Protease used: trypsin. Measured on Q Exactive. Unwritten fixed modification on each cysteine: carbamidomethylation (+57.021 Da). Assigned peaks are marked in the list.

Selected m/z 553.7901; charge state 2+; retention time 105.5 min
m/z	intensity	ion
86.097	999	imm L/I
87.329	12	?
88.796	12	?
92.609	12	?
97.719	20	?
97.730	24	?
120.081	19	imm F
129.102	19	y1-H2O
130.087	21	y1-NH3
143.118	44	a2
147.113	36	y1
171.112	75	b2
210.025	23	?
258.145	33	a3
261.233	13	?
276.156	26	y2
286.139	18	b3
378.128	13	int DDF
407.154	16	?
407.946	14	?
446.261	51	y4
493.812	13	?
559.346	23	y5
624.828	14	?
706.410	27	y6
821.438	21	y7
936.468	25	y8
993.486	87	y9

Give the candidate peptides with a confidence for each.
IGDDFLGLEK
Probability: 0.99
Runners-up: none found

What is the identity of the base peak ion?
You are looking at imm L/I at m/z 86.097, which corresponds to the immonium ion of leucine or isoleucine.

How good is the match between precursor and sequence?
The mass error is +0.1 ppm, as the calculated m/z is 553.7900.

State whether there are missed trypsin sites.
Zero missed sites.

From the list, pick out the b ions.
b2 and b3.